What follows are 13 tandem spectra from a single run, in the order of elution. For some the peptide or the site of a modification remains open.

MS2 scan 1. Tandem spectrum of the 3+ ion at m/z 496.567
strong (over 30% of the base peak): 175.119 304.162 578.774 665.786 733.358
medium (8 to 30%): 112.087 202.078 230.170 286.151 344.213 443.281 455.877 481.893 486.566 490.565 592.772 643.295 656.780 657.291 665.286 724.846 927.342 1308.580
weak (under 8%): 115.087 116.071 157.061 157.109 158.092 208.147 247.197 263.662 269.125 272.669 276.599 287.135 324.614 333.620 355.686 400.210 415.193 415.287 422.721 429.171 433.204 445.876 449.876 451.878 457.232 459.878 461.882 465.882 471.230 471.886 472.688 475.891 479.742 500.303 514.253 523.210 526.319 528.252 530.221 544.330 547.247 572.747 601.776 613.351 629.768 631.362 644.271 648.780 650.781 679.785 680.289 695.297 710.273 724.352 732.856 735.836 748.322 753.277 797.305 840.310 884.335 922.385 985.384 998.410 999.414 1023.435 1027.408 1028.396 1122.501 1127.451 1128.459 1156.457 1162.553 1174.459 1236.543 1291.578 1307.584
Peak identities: -
Possible peptides: not identified

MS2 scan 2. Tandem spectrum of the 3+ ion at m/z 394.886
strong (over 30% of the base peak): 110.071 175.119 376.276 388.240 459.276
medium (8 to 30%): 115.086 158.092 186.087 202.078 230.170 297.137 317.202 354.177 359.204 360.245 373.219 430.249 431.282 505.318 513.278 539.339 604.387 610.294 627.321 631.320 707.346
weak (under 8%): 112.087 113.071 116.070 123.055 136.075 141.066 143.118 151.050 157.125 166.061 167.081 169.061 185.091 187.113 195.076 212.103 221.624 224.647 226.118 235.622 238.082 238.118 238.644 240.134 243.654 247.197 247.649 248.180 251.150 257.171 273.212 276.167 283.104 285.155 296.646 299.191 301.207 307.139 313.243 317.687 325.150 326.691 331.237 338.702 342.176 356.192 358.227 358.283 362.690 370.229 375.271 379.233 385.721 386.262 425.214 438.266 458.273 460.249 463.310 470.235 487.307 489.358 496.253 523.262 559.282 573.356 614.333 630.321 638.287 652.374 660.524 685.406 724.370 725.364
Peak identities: -
Possible peptides: no reliable match

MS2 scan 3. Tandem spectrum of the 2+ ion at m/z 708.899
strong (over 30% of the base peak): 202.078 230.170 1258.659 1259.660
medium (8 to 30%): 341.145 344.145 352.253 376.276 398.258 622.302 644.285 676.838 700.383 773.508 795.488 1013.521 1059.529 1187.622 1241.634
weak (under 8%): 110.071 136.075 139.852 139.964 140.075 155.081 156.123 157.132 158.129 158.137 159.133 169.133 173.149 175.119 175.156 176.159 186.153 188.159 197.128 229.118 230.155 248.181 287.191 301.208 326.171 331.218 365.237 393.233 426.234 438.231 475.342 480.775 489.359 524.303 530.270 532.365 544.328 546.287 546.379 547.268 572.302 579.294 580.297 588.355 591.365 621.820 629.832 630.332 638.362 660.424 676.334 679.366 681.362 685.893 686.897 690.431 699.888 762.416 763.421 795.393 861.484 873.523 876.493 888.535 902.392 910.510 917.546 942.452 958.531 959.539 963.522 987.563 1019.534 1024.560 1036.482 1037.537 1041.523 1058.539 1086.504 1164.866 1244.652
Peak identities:
- y(1) +K[TMT6plex], 376.276
- y(2) +V, 475.342
- y(3) +G, 532.365
- y(4) +Q, 660.424
- y(5) +I, 773.508
- y(6) +D[Cation:Na], 910.510
- y(7) +N, 1024.560
- b(1) +[TMT6plex]-Y, 393.233
- b(3) +ND[Cation:Na], 644.285
- b(6) +IQG, 942.452
- b(7) +V, 1041.523
- a(1), 365.237
- a(7), 1013.521
- p-H2O++, 699.888
- p-NH3++, 700.383
- immonium Y, 136.075
- whole tag, 230.170
Possible peptides:
1. [TMT6plex]-YNDIQGVK[TMT6plex], carrying a sodium ion in place of a proton (+21.982 Da) at an undetermined site [0.40]

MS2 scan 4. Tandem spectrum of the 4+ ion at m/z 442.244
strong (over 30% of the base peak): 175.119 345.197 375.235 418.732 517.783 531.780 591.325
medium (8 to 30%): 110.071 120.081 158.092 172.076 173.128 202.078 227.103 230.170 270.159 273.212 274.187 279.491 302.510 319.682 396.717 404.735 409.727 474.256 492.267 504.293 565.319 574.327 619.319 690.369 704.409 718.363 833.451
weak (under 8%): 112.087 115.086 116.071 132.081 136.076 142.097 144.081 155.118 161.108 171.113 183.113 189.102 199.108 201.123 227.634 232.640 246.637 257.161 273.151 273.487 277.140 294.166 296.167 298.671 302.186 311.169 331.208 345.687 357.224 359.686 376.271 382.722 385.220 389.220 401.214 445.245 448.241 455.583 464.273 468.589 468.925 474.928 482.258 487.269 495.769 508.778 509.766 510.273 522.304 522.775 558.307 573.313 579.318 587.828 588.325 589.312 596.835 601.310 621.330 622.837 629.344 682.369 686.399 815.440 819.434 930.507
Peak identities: -
Possible peptides: unknown

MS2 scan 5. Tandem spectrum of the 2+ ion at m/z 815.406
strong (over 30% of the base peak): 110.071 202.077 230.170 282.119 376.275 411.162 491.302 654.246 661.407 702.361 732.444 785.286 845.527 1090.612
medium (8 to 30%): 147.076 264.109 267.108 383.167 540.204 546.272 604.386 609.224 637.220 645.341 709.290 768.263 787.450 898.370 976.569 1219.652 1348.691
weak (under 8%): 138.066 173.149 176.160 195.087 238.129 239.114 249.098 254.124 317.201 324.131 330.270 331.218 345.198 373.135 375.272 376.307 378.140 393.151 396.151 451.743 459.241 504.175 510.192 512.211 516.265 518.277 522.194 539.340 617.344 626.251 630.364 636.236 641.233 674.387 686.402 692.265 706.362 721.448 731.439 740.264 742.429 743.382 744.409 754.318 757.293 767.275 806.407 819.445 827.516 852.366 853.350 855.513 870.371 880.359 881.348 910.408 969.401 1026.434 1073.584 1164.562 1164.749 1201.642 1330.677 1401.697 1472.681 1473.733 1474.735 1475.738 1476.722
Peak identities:
- y(1) +K[TMT6plex], 376.275
- y(2) +D, 491.302
- y(3) +I, 604.386
- y(4) +G, 661.407
- y(5) +A, 732.444
- y(6) +L, 845.527
- y(7) +M, 976.569
- y(8) +N, 1090.612
- y(9) +E, 1219.652
- y(10) +E, 1348.691
- y(11)++ +H, 743.382
- b(3) +SGH, 282.119
- b(4) +E, 411.162
- b(5) +E, 540.204
- b(6) +N, 654.246
- b(7) +M, 785.286
- b(7)++, 393.151
- b(8) +L, 898.370
- b(9) +A, 969.401
- b(10) +G, 1026.434
- y(6)-H2O, 827.516
- y(8)-NH3, 1073.584
- y(9)-H2O, 1201.642
- y(10)-H2O, 1330.677
- b(3)-H2O, 264.109
- b(5)-H2O, 522.194
- b(6)-H2O, 636.236
- b(6)-NH3, 637.220
- b(7)-H2O, 767.275
- b(7)-NH3, 768.263
- b(8)-H2O, 880.359
- b(8)-NH3, 881.348
- a(3), 254.124
- a(4), 383.167
- a(5), 512.211
- a(6), 626.251
- a(7), 757.293
- a(8), 870.371
- p-H2O++, 806.407
- internal GH, 195.087
- internal HE-CO, 239.114
- internal HE-H2O, 249.098
- internal HE, 267.108
- internal GHE, 324.131
- internal EEN, 373.135
- internal HEE-H2O, 378.140
- internal HEE, 396.151
- internal EENM, 504.175
- internal HEEN, 510.192
- immonium H, 110.071
- whole tag, 230.170
Possible peptides:
1. SGHEENMLAGIDK[TMT6plex] [0.99]

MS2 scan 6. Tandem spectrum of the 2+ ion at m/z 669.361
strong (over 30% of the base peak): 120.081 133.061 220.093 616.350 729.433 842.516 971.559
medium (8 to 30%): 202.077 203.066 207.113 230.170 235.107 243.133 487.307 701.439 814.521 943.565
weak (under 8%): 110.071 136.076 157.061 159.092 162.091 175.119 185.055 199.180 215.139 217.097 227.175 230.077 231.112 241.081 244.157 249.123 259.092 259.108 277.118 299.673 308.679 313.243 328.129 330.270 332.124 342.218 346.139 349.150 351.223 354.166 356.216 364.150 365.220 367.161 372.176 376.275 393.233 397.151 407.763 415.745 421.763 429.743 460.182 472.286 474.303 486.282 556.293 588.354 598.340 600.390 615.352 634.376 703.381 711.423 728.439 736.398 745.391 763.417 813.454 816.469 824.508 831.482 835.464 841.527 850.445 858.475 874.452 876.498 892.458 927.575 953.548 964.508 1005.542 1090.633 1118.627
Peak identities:
- y(1) +N, 133.061
- y(2) +S, 220.093
- y(3) +F, 367.161
- b(2) +K[TMT6plex]E, 487.307
- b(3) +E, 616.350
- b(4) +L, 729.433
- b(4)++, 365.220
- b(5) +I, 842.516
- b(5)++, 421.763
- b(6) +E, 971.559
- b(6)++, 486.282
- b(7) +F, 1118.627
- y(2)-NH3, 203.066
- y(3)-H2O, 349.150
- b(3)-H2O, 598.340
- b(4)-H2O, 711.423
- b(4)-H2O++, 356.216
- b(5)-H2O, 824.508
- b(6)-H2O, 953.548
- a(1), 330.270
- a(3), 588.354
- a(4), 701.439
- a(5), 814.521
- a(6), 943.565
- a(7), 1090.633
- internal LI-CO, 199.180
- internal FS-CO, 207.113
- internal EL-CO, 215.139
- internal FS-H2O, 217.097
- internal LI, 227.175
- internal FS, 235.107
- internal EE-H2O, 241.081
- internal EL, 243.133
- internal EF-CO, 249.123
- internal EE, 259.092
- internal EF-H2O, 259.108
- internal EF, 277.118
- internal EFS-H2O, 346.139
- internal EEL-H2O, 354.166
- internal EFS, 364.150
- internal EEL, 372.176
- immonium F, 120.081
- whole tag, 230.170
Possible peptides:
1. K[TMT6plex]EELIEFSN [0.90]

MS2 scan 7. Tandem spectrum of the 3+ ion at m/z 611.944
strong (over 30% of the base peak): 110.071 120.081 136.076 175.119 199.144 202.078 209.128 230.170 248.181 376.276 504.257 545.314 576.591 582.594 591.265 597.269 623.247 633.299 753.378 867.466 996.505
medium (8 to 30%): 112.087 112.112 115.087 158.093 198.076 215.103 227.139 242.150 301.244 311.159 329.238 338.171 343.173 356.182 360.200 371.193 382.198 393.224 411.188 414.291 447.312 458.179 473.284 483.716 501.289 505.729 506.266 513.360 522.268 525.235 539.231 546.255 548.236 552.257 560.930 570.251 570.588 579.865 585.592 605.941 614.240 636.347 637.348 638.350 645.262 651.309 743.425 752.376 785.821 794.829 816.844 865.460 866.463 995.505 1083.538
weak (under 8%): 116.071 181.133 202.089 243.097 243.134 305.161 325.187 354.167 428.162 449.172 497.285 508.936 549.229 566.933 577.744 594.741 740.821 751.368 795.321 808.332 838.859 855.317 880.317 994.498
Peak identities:
- y(1) +R, 175.119
- y(3) +AF, 393.224
- y(4) +E, 522.268
- y(5) +E, 651.309
- y(7)++ +PE[Cation:Ca], 458.179
- y(9)++ +C[Carbamidomethyl]I, 594.741
- y(10)++ +T, 645.262
- b(1) +[TMT6plex]-V, 329.238
- b(3) +TD, 545.314
- y(1)-NH3, 158.093
- y(2)-NH3, 305.161
- y(4)-H2O, 504.257
- y(5)-H2O, 633.299
- y(7)-H2O++, 449.172
- a(1), 301.244
- p-H2O+++, 605.941
- immonium R-NH3, 112.087
- immonium F, 120.081
- whole tag, 230.170
Possible peptides:
1. [TMT6plex]-VTDTC[Carbamidomethyl]IPEEEAFR with a calcium ion in place of two protons (+37.947 Da) (unlocalised) [0.90]

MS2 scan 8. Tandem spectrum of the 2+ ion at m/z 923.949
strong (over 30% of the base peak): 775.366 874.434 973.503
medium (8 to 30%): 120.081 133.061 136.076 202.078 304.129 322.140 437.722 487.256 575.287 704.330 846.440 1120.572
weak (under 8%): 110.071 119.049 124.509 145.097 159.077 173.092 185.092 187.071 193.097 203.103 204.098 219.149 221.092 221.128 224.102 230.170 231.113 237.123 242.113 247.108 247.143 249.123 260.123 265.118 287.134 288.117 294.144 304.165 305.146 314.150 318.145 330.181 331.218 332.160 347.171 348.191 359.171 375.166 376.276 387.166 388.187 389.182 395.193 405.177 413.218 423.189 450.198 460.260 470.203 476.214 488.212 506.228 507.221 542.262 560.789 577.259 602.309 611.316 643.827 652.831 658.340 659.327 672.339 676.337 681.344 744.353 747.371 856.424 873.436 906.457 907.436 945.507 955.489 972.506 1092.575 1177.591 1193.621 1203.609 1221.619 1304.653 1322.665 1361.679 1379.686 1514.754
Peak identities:
- y(1) +N, 133.061
- y(2) +A, 204.098
- y(3) +T, 305.146
- b(1) +[TMT6plex]-T, 331.218
- b(2) +E, 460.260
- b(3) +D, 575.287
- b(4) +E, 704.330
- b(5) +A, 775.366
- b(6) +V, 874.434
- b(7) +V, 973.503
- b(8) +F, 1120.572
- b(9) +T, 1221.619
- b(10) +T, 1322.665
- b(11) +G, 1379.686
- y(2)-NH3, 187.071
- y(3)-H2O, 287.134
- y(3)-NH3, 288.117
- y(4)-H2O, 450.198
- y(5)-H2O, 507.221
- b(6)-H2O, 856.424
- b(7)-H2O, 955.489
- b(9)-H2O, 1203.609
- b(10)-H2O, 1304.653
- b(11)-H2O, 1361.679
- a(4), 676.337
- a(5), 747.371
- a(6), 846.440
- a(7), 945.507
- a(8), 1092.575
- a(9), 1193.621
- internal TA-CO, 145.097
- internal TG, 159.077
- internal TA, 173.092
- internal TT-H2O, 185.092
- internal GY-CO, 193.097
- internal TT, 203.103
- internal VF-CO, 219.149
- internal GY, 221.092
- internal FT-CO, 221.128
- internal FT-H2O, 231.113
- internal YT-CO, 237.123
- internal TTG-H2O, 242.113
- internal YT-H2O, 247.108
- internal VF, 247.143
- internal FT, 249.123
- internal TTG, 260.123
- internal YT, 265.118
- internal TGY-H2O, 304.129
- internal TGY, 322.140
- internal VFT-H2O, 330.181
- internal VFT, 348.191
- internal TTGY, 423.189
- immonium F, 120.081
- immonium Y, 136.076
- whole tag, 230.170
Possible peptides:
1. [TMT6plex]-TEDEAVVFTTGYTAN [0.99]

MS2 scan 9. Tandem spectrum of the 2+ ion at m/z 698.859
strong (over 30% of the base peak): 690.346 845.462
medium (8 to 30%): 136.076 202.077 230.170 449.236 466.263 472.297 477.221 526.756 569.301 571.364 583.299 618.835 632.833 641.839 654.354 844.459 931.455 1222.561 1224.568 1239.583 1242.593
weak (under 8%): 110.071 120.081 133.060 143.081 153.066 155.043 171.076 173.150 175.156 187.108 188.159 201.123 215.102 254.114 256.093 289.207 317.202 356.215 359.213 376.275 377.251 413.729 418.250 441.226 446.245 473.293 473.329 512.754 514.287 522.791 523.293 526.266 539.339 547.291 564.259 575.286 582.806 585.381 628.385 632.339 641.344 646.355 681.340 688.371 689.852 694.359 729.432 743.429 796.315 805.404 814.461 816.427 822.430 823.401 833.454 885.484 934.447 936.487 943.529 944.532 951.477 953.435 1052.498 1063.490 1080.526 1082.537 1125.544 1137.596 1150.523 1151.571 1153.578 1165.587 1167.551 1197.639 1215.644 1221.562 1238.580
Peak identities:
- y(1) +N, 133.060
- y(7), 822.430
- y(8) +E, 951.477
- b(1) +[TMT6plex]-S, 317.202
- b(2) +E, 446.245
- b(3) +E, 575.286
- b(4) +L, 688.371
- b(5) +Q, 816.427
- b(6) +D[Cation:Na], 953.435
- b(7) +V, 1052.498
- b(8) +L, 1165.587
- y(2)-NH3, 215.102
- y(5)-NH3, 564.259
- y(7)-NH3, 805.404
- y(8)-NH3, 934.447
- y(9)-NH3, 1063.490
- a(1), 289.207
- a(2), 418.250
- a(3), 547.291
- a(8), 1137.596
- p-H2O++, 689.852
- p-NH3++, 690.346
- internal D[Cation:Na]VLV, 449.236
- whole tag, 230.170
Possible peptides:
1. [TMT6plex]-SEELQDVLVN and a sodium ion in place of a proton (+21.982 Da), position not fixed by the fragments [0.75]

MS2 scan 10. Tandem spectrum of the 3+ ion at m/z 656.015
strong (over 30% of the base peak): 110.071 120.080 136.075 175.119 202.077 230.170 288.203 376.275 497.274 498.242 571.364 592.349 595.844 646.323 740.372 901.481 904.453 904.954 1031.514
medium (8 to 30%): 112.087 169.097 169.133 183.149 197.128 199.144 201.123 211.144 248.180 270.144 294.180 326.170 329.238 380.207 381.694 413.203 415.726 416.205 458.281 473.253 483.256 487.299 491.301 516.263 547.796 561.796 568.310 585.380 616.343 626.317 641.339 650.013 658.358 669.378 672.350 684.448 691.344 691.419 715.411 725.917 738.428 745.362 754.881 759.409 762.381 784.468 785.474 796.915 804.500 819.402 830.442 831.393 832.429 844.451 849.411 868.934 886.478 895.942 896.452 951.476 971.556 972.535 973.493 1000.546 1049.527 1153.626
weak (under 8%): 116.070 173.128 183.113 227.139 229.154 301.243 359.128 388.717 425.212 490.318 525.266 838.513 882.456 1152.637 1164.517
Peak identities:
- y(1) +R, 175.119
- y(4) +LAQ, 487.299
- y(5) +E, 616.343
- y(6) +V, 715.411
- y(7) +E, 844.451
- y(8)++ +E[Cation:Na], 498.242
- y(13)++, 754.881
- y(14)++ +E, 819.402
- b(1) +[TMT6plex]-V, 329.238
- b(2) +E, 458.281
- b(3) +L, 571.364
- b(4) +I, 684.448
- b(7) +TAD, 971.556
- y(10)-NH3, 1164.517
- a(1), 301.243
- p-H2O+++, 650.013
- immonium R-NH3, 112.087
- whole tag, 230.170
Possible peptides:
1. [TMT6plex]-VELITADEEVELAQR with a sodium ion in place of a proton (+21.982 Da); the site is not settled [0.90]

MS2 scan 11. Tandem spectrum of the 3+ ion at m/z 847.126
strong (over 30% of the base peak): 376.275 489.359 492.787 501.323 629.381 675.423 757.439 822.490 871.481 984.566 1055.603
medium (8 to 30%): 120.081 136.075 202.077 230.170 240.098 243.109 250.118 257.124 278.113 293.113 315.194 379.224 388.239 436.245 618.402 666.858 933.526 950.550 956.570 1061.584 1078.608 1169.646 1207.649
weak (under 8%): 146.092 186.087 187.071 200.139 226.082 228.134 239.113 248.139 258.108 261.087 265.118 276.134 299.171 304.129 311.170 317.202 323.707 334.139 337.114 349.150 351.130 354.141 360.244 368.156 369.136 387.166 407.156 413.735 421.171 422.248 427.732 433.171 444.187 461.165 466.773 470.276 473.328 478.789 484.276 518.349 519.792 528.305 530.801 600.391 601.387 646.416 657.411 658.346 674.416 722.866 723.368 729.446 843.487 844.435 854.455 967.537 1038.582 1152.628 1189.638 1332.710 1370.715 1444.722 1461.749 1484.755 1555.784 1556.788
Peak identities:
- y(1) +K[TMT6plex], 376.275
- y(2) +I, 489.359
- y(3) +E, 618.402
- y(4) +G, 675.423
- y(5) +F, 822.490
- y(6) +Q, 950.550
- y(7) +Q, 1078.608
- y(8) +E, 1207.649
- y(9) +Y, 1370.715
- y(10) +N, 1484.755
- y(11) +A, 1555.784
- b(1) +[TMT6plex]-S, 317.202
- b(2) +A, 388.239
- b(3) +L, 501.323
- b(4) +Q, 629.381
- b(5) +Q, 757.439
- b(6) +N, 871.481
- b(7) +I, 984.566
- b(8) +A, 1055.603
- b(9) +N, 1169.646
- b(10) +Y, 1332.710
- b(11) +E, 1461.749
- y(3)-H2O, 600.391
- y(4)-H2O, 657.411
- y(6)-NH3, 933.526
- y(6)-H2O++, 466.773
- y(7)-NH3, 1061.584
- y(7)-H2O++, 530.801
- y(8)-H2O, 1189.638
- b(6)-NH3, 854.455
- b(7)-NH3, 967.537
- b(8)-NH3, 1038.582
- b(9)-NH3, 1152.628
- b(11)-NH3, 1444.722
- a(2), 360.244
- a(3), 473.328
- a(4), 601.387
- a(5), 729.446
- a(6), 843.487
- a(7), 956.570
- internal AN, 186.087
- internal GE, 187.071
- internal NI-CO, 200.139
- internal NI, 228.134
- internal EQ-H2O, 240.098
- internal QN, 243.109
- internal QF-CO, 248.139
- internal NY-CO, 250.118
- internal QQ, 257.124
- internal EQ, 258.108
- internal YE-CO, 265.118
- internal QF, 276.134
- internal NY, 278.113
- internal YE, 293.113
- internal NIA, 299.171
- internal FGE, 334.139
- internal ANY, 349.150
- internal NYE, 407.156
- internal YEQ, 421.171
- immonium F, 120.081
- immonium Y, 136.075
- whole tag, 230.170
- y(11) isotope, 1556.788
Possible peptides:
1. [TMT6plex]-SALQQNIANYEQQFGEIK[TMT6plex] [0.99]

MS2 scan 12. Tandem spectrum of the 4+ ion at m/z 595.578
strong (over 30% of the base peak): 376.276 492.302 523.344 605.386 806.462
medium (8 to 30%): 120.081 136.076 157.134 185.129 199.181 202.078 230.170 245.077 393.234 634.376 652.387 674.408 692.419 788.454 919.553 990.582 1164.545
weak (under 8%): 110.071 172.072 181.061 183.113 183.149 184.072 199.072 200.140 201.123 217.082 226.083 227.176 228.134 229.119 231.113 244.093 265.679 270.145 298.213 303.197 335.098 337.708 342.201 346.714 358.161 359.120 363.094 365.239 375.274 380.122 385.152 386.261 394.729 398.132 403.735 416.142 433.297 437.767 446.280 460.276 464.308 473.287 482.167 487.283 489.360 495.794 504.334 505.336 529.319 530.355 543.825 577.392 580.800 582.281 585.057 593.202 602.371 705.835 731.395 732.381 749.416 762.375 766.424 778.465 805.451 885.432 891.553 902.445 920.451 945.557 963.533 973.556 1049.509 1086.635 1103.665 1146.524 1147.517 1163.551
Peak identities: -
Possible peptides: not identified

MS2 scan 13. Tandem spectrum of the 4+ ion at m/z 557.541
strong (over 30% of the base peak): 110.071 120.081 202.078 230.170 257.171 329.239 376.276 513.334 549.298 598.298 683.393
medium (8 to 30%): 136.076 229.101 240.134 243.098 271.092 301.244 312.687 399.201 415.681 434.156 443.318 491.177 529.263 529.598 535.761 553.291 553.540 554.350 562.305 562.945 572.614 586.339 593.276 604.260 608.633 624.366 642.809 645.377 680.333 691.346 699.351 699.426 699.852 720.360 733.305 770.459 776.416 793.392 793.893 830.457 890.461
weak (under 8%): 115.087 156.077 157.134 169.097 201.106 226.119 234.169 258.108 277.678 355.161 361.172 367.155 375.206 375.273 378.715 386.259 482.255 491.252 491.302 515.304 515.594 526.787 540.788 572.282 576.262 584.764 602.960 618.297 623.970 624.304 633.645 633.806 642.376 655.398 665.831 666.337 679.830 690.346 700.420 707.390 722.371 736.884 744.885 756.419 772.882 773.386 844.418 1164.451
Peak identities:
- y(1) +K[TMT6plex], 376.276
- y(2) +H, 513.334
- y(2)++, 257.171
- y(3) +E, 642.376
- y(4) +N, 756.419
- y(4)++, 378.715
- y(7)++ +D[Cation:Ca]YI, 593.276
- y(8)++ +V, 642.809
- y(9)++ +L, 699.351
- y(10)++ +F, 772.882
- y(10)+++, 515.594
- y(13)+++ +PQE, 633.645
- b(1) +[TMT6plex]-V, 329.239
- b(3) +PQ, 554.350
- b(4) +E, 683.393
- b(5) +F, 830.457
- y(3)-H2O, 624.366
- y(3)-H2O++, 312.687
- y(7)-NH3++, 584.764
- y(8)-H2O++, 633.806
- y(9)-H2O++, 690.346
- a(1), 301.244
- a(4), 655.398
- p-NH3++++, 553.291
- internal PQE, 355.161
- immonium H, 110.071
- immonium F, 120.081
- immonium Y, 136.076
- whole tag, 230.170
- p-NH3++++ isotope, 553.540
- y(9)++ isotope, 699.852
- y(10)++ isotope, 773.386
Possible peptides:
1. [TMT6plex]-VPQEFLVDYINEHK[TMT6plex] with a calcium ion in place of two protons (+37.947 Da) (unlocalised) [0.90]

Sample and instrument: The sample derives from Chryseobacterium sp. P567. Experimental condition: strain: WX1; material: cells; time: 24 h; medium: doxycycline degradation medium. Proteolysis was carried out with trypsin. Instrument = Orbitrap Exploris 480; fragmentation = HCD.